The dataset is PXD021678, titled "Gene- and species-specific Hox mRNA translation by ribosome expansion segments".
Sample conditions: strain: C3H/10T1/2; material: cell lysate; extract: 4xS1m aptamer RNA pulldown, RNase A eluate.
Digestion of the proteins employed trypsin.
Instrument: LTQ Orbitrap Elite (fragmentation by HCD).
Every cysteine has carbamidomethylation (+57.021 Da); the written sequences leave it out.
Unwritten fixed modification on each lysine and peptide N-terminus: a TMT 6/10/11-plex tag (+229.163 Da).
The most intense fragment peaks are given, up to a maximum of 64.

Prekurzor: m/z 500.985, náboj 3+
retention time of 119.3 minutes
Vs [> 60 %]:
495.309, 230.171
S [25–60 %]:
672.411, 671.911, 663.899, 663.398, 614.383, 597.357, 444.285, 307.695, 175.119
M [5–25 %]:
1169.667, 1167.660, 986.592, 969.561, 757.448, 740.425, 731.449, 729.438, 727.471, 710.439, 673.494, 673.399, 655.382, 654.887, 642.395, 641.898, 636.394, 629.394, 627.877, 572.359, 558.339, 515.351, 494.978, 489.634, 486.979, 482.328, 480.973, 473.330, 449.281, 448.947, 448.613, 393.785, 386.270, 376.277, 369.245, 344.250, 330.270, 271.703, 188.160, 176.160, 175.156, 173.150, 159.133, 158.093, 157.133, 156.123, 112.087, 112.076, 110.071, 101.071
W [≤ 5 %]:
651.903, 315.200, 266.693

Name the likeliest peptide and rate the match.
RLDIQNKR [firm]

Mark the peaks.
mz,ion
101.071,immonium Q
112.087,immonium R-17
158.093,y1-17
175.119,y1
230.171,tag ion
266.693,y2^2
307.695,b3^2
315.200,y3-17^2
386.270,b1
444.285,y5^2
482.328,b2-17
494.978,p-18^3
495.309,p-17^3
515.351,y2-17
558.339,y7^2
597.357,b3-17
614.383,b3
629.394,y3-17
710.439,b4-17
727.471,b4
757.448,y4-17
969.561,b6

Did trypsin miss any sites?
2 missed, following R1 and K7.